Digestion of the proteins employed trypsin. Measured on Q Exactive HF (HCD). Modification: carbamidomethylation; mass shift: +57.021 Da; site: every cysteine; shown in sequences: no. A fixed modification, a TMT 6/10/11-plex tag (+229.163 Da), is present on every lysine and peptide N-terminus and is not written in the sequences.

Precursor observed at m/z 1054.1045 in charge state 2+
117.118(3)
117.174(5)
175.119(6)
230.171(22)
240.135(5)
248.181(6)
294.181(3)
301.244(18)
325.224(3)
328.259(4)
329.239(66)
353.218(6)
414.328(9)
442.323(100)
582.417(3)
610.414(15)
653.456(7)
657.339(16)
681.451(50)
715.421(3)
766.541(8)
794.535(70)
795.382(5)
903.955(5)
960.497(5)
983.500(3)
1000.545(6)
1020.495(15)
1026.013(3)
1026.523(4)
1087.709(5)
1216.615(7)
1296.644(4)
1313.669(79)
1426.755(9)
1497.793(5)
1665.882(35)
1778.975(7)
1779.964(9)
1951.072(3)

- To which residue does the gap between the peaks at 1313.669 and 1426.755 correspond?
  The spacing comes out at 113.086. That corresponds to leucine or isoleucine (L/I), residue mass 113.084.

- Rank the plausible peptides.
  {"VLPAALPPVPQPVCTYR": "99%"}

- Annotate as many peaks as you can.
  175.119 -> y1; 795.382 -> y6; 1020.495 -> y8; 1216.615 -> y10; 1313.669 -> y11; 657.339 -> y11^2+; 1426.755 -> y12; 1497.793 -> y13; 1665.882 -> y15; 1778.975 -> y16; 329.239 -> b1; 442.323 -> b2; 610.414 -> b4; 681.451 -> b5; 794.535 -> b6; 1087.709 -> b9; 1296.644 -> y11-NH3; 301.244 -> a1; 414.328 -> a2; 582.417 -> a4; 653.456 -> a5; 766.541 -> a6; 240.135 -> PAA internal; 294.181 -> PPV internal; 353.218 -> LPAA internal; 230.171 -> tag ion; 1779.964 -> y16 iso1

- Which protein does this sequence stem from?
  Lutropin subunit beta (Lhb, P01230), residues 64 to 80; the same sequence is also encoded elsewhere (other genes: 1).

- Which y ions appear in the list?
  y1, y6, y8, y10, y11, y12, y13, y15 and y16.

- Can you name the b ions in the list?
  b1, b2, b4, b5, b6 and b9.

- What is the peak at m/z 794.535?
  m/z 794.535 represents b6, namely the first 6 residues (VLPAAL), charge 1+.